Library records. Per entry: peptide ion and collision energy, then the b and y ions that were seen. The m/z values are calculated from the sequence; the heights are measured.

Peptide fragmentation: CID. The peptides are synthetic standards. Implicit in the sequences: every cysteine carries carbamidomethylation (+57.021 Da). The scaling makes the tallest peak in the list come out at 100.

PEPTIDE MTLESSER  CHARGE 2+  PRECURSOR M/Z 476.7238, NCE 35
- 175.119	4 [y1]
- 233.095	31 [b2]
- 304.138	3 [y5^2+]
- 304.162	3 [y2]
- 346.180	5 [b3]
- 360.680	12 [y6^2+]
- 391.194	10 [y3]
- 411.204	4 [y7^2+]
- 478.226	1 [y4]
- 562.254	3 [b5]
- 607.268	40 [y5]
- 649.286	1 [b6]
- 720.352	100 [y6]
- 778.329	1 [b7]
- 821.400	25 [y7]

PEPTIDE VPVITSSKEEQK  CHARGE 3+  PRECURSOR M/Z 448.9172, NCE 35
- 138.089	1 [y2^2+]
- 147.113	1 [y1]
- 197.128	8 [b2]
- 267.132	1 [y4^2+]
- 275.171	4 [y2]
- 296.197	2 [b3]
- 331.179	1 [y5^2+]
- 374.695	2 [y6^2+]
- 404.214	4 [y3]
- 406.747	3 [b8^2+]
- 409.281	3 [b4]
- 418.211	4 [y7^2+]
- 468.735	10 [y8^2+]
- 471.269	1 [b9^2+]
- 510.329	1 [b5]
- 525.277	18 [y9^2+]
- 533.257	2 [y4]
- 535.790	7 [b10^2+]
- 574.812	38 [y10^2+]
- 597.361	1 [b6]
- 599.819	2 [b11^2+]
- 623.338	100 [y11^2+]
- 661.352	1 [y5]
- 684.393	1 [b7]
- 748.384	1 [y6]
- 812.488	1 [b8]
- 835.416	1 [y7]
- 936.463	1 [y8]
- 941.530	1 [b9]
- 1049.547	1 [y9]
- 1070.573	1 [b10]

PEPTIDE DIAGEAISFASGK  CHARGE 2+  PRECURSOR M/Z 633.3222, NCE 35
- 204.134	3 [y2]
- 229.118	12 [b2]
- 291.166	11 [y3]
- 298.656	1 [y6^2+]
- 300.155	11 [b3]
- 355.198	1 [y7^2+]
- 357.177	5 [b4]
- 362.203	10 [y4]
- 390.716	1 [y8^2+]
- 455.237	1 [y9^2+]
- 483.748	1 [y10^2+]
- 486.219	22 [b5]
- 509.272	33 [y5]
- 519.267	38 [y11^2+]
- 557.257	32 [b6]
- 575.809	3 [y12^2+]
- 596.304	100 [y6]
- 670.341	56 [b7]
- 709.388	51 [y7]
- 757.373	23 [b8]
- 780.425	60 [y8]
- 904.441	6 [b9]
- 909.468	13 [y9]
- 966.489	44 [y10]
- 975.478	13 [b10]
- 1037.526	54 [y11]
- 1062.510	12 [b11]
- 1119.532	3 [b12]
- 1150.610	1 [y12]